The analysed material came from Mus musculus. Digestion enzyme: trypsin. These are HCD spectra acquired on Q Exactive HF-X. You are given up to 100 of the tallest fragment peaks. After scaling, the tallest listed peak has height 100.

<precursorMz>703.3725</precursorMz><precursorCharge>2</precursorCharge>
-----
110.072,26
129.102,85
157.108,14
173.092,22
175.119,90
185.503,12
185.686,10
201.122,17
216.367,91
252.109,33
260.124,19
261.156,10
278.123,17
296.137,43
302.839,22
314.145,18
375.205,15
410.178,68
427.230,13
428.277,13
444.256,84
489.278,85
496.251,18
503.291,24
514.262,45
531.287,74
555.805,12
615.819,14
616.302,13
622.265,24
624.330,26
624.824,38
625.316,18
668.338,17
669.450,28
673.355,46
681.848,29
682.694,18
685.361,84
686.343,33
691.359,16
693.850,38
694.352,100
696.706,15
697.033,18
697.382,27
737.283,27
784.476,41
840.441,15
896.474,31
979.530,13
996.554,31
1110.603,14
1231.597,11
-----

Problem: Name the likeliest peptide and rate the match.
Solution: SAHNPDDIKPRR - strong

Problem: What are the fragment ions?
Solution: y1 = 175.119, y3 = 428.277, y5 = 669.450, y6 = 784.476, y8 = 996.554, y9 = 1110.603, y9^2 = 555.805, y10^2 = 624.330, b3 = 296.137, b4 = 410.178, b6 = 622.265, b7 = 737.283, b11 = 1231.597, b11^2 = 616.302, y1-H2O = 157.108, y8-NH3 = 979.530, y10-NH3^2 = 615.819, b3-H2O = 278.123, precursor-H2O^2 = 694.352, imm. H = 110.072

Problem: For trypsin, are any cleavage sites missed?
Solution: Yes; the enzyme missed 1, after R11.